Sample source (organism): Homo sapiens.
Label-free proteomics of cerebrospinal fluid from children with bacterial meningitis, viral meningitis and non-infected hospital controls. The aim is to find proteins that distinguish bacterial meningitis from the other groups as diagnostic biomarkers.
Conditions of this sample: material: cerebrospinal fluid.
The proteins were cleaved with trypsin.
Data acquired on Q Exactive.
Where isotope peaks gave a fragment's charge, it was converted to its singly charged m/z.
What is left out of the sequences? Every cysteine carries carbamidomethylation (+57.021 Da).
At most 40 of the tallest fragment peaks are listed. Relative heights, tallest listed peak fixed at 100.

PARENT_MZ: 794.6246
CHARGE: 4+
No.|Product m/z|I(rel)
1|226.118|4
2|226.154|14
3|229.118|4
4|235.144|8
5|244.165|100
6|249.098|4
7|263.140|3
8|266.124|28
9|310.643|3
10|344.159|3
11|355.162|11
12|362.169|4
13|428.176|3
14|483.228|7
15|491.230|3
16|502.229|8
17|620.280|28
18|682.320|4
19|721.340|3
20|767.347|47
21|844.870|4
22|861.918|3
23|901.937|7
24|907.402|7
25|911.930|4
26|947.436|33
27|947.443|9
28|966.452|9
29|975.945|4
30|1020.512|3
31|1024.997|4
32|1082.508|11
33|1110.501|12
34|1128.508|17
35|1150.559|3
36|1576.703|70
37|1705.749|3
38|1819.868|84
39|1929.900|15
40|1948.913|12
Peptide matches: {"HQPQEFPTYVEPTNDEICEAFRKDPK": "90%"}
Modified residues: only the fixed ones
Theoretical neutral mass: 3174.4717 Da
Mass error: -0.7 ppm
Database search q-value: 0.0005
Assignments: y2 at 244.165 | y9 at 1150.559 | y14²⁺ at 861.918 | y15 at 1819.868 | y16 at 1948.913 | b2 at 266.124 | b4 at 491.230 | b5 at 620.280 | b5²⁺ at 310.643 | b6 at 767.347 | b8²⁺ at 483.228 | b9 at 1128.508 | y2-H2O at 226.154 | y4-H2O²⁺ at 235.144 | y16-NH3²⁺ at 966.452 | b2-NH3 at 249.098 | b8-H2O at 947.436 | b9-H2O at 1110.501 | int. QP at 226.118 | int. VE at 229.118 | int. YV at 263.140 | int. PTY-H2O at 344.159 | int. PQE at 355.162 | int. PTY at 362.169 | int. PTND at 428.176 | int. PQEF at 502.229